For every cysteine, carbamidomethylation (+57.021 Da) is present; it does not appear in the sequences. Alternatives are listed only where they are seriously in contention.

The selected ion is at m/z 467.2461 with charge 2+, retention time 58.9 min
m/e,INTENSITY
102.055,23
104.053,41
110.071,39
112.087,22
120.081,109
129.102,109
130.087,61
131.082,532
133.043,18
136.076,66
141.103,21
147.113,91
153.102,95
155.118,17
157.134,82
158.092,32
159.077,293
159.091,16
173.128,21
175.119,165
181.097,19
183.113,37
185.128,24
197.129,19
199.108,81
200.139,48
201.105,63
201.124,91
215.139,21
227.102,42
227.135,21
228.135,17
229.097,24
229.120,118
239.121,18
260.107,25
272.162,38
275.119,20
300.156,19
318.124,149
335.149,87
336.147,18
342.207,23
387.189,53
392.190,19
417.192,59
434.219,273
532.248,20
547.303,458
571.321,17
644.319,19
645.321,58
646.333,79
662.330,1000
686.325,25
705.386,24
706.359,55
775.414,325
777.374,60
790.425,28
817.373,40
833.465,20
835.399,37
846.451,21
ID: SAIDIVCR [0.99]
Mods: only the fixed ones
Molecular formula: C38H68N12O13S
Precursor error: +2.9 ppm
Intensity explained: 70%
Bond coverage: 7 of 7
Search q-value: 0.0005
From protein: Krueppel homolog 2 (A0A8R2AL93)
Organism: Bombyx mori
Neutral mass: 932.478 Da
What each peak is: 175.119 (y1) | 335.149 (y2) | 434.219 (y3) | 547.303 (y4) | 662.330 (y5) | 775.414 (y6) | 846.451 (y7) | 159.077 (b2) | 272.162 (b3) | 387.189 (b4) | 158.092 (y1-NH3) | 318.124 (y2-NH3) | 417.192 (y3-NH3) | 644.319 (y5-H2O) | 131.082 (a2) | 157.134 (internal-AI-CO) | 185.128 (internal-AI) | 201.124 (internal-ID-CO) | 229.120 (internal-ID) | 260.107 (internal-VC) | 300.156 (internal-AID) | 112.087 (Imm-R-NH3) | 133.043 (Imm-C(cam))

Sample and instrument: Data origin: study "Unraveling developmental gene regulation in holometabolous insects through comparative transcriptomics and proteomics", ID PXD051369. The sample is from Bombyx mori. Experimental condition: material: whole animal; time: egg, freshly laid (white); stage: egg. Proteins were proteolysed with trypsin. Instrument = Orbitrap Exploris 480; fragmentation = HCD.